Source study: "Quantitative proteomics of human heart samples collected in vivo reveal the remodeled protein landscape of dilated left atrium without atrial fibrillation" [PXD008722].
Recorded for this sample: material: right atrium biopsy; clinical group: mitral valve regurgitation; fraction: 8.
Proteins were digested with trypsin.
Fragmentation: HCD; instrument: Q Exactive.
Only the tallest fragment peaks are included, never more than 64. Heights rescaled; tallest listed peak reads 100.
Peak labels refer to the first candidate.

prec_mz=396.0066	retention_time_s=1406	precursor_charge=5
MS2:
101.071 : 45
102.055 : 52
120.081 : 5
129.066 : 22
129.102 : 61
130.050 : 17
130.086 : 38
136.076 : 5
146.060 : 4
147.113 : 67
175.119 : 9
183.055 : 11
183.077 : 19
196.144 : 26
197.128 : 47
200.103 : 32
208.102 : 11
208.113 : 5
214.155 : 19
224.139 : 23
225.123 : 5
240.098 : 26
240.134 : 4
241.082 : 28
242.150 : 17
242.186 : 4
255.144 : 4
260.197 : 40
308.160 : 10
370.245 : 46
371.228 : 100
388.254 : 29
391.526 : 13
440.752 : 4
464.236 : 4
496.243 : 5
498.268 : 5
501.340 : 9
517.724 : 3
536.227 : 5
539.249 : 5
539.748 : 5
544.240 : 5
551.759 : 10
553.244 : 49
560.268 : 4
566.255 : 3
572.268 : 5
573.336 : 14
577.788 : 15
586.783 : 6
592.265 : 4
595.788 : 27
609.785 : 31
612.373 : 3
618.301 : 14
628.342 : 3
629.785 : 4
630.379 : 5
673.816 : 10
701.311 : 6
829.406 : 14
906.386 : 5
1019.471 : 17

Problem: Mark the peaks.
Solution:
  147.113 y1 +K
  260.197 y2 +L
  388.254 y3 +Q
  501.340 y4 +I
  630.379 y5 +E
  200.103 b2 +AQ
  572.268 b5 +KDE
  701.311 b6 +E
  829.406 b7 +K
  553.244 b9 2+ +M[Oxidation]E
  609.785 b10 2+ +I
  673.816 b11 2+ +Q
  129.102 y1-H2O
  130.086 y1-NH3
  242.186 y2-H2O
  370.245 y3-H2O
  371.228 y3-NH3
  612.373 y5-H2O
  183.077 b2-NH3
  544.240 b9-H2O 2+
  214.155 int(IQ-CO)
  242.150 int(IQ)
  101.071 Q immonium
  102.055 E immonium

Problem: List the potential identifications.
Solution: AQKDEEKM[Oxidation]EIQEIQLK
Confidence: 99%
Runners-up: none found